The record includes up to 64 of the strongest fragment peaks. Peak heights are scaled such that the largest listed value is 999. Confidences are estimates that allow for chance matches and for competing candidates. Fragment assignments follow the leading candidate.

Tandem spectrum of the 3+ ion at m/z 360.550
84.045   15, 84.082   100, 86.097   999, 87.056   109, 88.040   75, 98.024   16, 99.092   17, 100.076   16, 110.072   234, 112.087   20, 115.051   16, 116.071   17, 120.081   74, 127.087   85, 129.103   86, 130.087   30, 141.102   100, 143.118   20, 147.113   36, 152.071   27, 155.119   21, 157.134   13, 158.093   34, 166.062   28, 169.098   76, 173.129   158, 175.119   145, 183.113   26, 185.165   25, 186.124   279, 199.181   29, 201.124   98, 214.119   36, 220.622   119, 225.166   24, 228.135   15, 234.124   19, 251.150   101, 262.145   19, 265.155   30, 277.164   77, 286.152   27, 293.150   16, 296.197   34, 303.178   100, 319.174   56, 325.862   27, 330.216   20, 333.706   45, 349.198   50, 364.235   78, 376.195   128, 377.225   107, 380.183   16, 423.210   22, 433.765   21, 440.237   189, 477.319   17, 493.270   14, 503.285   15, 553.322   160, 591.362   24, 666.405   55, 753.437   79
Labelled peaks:
y1: 175.119
y2: 303.178
y3: 440.237
y3(2+): 220.622
y4: 553.322
y4(2+): 277.164
y5: 666.405
y5(2+): 333.706
y6: 753.437
y6(2+): 377.225
y7(2+): 433.765
b2: 214.119
y1-17: 158.093
y2-17: 286.152
y3-17: 423.210
a1: 87.056
a2: 186.124
int(LS-28): 173.129
int(LS-18): 183.113
int(LS): 201.124
int(LH): 251.150
int(LLH): 364.235
imm. Q-17: 84.045
imm. L/I: 86.097
imm. H: 110.072
imm. R-17: 112.087
Leading candidate: NVLSLLHQR - 99%
Mods: none
Calculated mass: 1078.6247 Da
Intensity explained: 70%
Bond coverage: 7 of 8
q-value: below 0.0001
Species: Mus musculus
Precursor neutral mass: 1078.628 Da
Stretches of unproven order: N1-V2

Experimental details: The specimen is from Mus musculus. Conditions of this sample: strain: GAN-KP gastric cancer cells; material: extracellular vesicles from conditioned medium. Proteolysis was carried out with trypsin. The instrument in this experiment was Q Exactive.